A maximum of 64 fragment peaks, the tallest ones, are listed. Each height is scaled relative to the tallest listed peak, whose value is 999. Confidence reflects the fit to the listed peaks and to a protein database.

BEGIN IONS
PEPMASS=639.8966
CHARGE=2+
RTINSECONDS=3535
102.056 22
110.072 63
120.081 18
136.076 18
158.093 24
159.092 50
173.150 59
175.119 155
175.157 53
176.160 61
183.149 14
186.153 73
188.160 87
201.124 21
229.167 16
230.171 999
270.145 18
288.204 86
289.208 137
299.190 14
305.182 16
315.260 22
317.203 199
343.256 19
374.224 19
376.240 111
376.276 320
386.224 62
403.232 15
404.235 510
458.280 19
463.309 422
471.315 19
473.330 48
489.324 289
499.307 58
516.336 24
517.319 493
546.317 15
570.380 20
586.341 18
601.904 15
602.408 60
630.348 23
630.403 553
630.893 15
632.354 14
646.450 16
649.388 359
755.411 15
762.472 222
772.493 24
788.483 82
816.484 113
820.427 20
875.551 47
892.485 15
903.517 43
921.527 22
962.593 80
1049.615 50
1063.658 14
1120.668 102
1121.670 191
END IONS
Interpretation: [TMT6plex]-SSILWSK[TMT6plex], very high, 99%
PTMs: a TMT 6/10/11-plex tag on the N-terminus and a TMT 6/10/11-plex tag on K7 | Matched intensity: 77% | Backbone bonds with an ion: 6 of 6 | Protein's organism: Mus musculus | Measured neutral mass: 1277.779 Da
Assigned peaks: 230.171 (intact tag), 630.403 (b4), 404.235 (b2), 517.319 (b3), 463.309 (y2), 649.388 (y3), 376.276 (y1), 489.324 (a3), 762.472 (y4), 317.203 (b1), 289.208 (a1), 816.484 (b5), 376.240 (a2), 788.483 (a5), 962.593 (y6), 386.224 (b2-H2O), 602.408 (a4), 499.307 (b3-H2O), 159.092 (imm. W), 875.551 (y5), 903.517 (b6), 201.124 (int. SI), 630.893 (precursor-H2O²⁺)

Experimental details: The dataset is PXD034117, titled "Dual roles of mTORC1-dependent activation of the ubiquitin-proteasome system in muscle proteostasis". In terms of species, the sample is from Mus musculus. Recorded for this sample: material: skeletal muscle. The sample was digested using trypsin. MS/MS acquired on Q Exactive HF.